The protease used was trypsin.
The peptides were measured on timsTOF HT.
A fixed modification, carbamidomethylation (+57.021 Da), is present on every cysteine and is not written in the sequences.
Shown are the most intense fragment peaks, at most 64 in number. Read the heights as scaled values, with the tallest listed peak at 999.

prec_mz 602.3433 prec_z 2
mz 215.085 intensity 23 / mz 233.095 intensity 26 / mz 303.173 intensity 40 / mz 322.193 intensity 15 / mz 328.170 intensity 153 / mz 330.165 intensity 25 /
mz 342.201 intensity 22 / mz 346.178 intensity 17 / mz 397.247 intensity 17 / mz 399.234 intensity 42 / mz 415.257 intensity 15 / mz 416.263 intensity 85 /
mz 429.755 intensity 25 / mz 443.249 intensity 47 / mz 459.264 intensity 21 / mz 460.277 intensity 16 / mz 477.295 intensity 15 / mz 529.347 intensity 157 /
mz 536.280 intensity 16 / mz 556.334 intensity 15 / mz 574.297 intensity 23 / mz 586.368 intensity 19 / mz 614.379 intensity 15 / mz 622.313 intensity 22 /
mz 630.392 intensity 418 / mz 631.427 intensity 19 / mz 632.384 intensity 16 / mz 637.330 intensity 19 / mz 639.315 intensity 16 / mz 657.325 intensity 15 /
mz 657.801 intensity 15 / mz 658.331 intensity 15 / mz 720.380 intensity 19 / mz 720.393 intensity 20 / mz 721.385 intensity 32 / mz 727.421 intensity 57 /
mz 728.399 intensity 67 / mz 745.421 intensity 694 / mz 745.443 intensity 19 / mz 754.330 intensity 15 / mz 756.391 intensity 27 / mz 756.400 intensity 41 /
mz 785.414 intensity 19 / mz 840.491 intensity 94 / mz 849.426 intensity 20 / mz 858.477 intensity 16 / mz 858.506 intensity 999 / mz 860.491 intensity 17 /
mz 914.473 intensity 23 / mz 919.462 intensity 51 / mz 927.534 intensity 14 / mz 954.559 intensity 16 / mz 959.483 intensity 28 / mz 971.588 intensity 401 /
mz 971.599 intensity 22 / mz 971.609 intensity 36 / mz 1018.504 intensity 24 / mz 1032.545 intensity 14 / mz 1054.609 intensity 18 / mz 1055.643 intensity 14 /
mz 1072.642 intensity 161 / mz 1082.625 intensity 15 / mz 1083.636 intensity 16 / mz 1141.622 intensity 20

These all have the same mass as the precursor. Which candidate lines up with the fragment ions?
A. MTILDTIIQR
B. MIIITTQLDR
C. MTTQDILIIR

(A)
Matched b and y ions per candidate: 13 for A, 1 for B and 3 for C.

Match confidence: very high
Assignments:
- y2, 303.173
- y3, 416.263
- y4, 529.347
- y5, 630.392
- y6, 745.421
- y7, 858.506
- y7++, 429.755
- y8, 971.588
- y9, 1072.642
- b2, 233.095
- b3, 346.178
- b4, 459.264
- b5, 574.297
- y3-NH3, 399.234
- y6-H2O, 727.421
- y6-NH3, 728.399
- y7-H2O, 840.491
- y8-NH3, 954.559
- y8-H2O++, 477.295
- y9-H2O, 1054.609
- b2-H2O, 215.085
- b3-H2O, 328.170
- b6-H2O, 657.325
- internal LDT, 330.165
- internal ILD, 342.201
- internal TILD, 443.249